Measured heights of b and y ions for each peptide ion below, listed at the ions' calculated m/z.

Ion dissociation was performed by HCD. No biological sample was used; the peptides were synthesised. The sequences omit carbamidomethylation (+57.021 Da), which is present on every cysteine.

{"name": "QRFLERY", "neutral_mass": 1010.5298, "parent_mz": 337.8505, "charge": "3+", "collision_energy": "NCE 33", "ms2": [[338.182, 100, "y2"], [467.225, 39, "y3"], [182.081, 31, "y1"], [285.167, 13, "b2"], [580.309, 12, "y4"], [432.235, 7, "b3"], [727.377, 7, "y5"], [442.243, 3, "y6 2+"], [674.362, 3, "b5"]]}

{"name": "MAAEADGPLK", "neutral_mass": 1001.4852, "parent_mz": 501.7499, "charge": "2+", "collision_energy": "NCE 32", "ms2": [[800.415, 100, "y8"], [871.452, 66, "y9"], [414.271, 57, "y4"], [203.085, 47, "b2"], [600.335, 40, "y6"], [729.378, 34, "y7"], [274.122, 16, "b3"], [529.298, 15, "y5"], [357.250, 14, "y3"], [147.113, 10, "y1"], [260.197, 2, "y2"], [403.165, 2, "b4"]]}

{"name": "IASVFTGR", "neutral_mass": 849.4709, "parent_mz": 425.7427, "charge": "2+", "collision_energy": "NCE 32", "ms2": [[666.357, 100, "y6"], [737.394, 58, "y7"], [480.257, 47, "y4"], [185.128, 29, "b2"], [175.119, 25, "y1"], [579.325, 13, "y5"], [333.188, 10, "y3"], [272.160, 7, "b3"], [232.140, 4, "y2"]]}

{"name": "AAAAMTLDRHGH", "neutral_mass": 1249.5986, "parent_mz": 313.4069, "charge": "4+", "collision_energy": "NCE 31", "ms2": [[156.077, 100, "y1"], [214.119, 54, "b3"], [143.081, 45, "b2"], [213.098, 25, "y2"], [621.285, 23, "y5"], [285.156, 18, "b4"], [367.688, 17, "y6 2+"], [418.212, 17, "y7 2+"], [734.369, 14, "y6"], [835.417, 14, "y7"], [506.258, 11, "y4"], [311.146, 10, "y5 2+"], [350.157, 9, "y3"], [253.633, 7, "y4 2+"], [483.732, 4, "y8 2+"], [519.251, 2, "y9 2+"]]}